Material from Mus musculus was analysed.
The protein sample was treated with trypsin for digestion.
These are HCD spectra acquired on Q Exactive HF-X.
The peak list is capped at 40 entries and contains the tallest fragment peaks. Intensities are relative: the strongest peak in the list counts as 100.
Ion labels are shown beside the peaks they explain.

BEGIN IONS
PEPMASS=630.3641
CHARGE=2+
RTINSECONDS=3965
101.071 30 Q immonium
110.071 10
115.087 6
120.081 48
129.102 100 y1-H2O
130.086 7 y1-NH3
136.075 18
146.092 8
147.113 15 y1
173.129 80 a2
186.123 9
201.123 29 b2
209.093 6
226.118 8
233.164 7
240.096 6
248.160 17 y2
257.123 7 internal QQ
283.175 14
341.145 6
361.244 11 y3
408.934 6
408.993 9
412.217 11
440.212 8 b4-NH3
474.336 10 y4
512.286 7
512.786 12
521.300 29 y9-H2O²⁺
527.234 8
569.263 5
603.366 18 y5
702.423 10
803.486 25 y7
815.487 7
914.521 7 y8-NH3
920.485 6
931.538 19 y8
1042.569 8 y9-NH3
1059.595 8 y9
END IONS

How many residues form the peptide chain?
11 residues.

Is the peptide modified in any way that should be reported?
Modifications to report: none.

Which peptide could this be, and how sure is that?
SLQQTVELLTK (99%)

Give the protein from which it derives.
Mediator of RNA polymerase II transcription subunit 20 (Med20, Q9R0X0), residues 16 to 26; number of other genes with the same peptide: 1.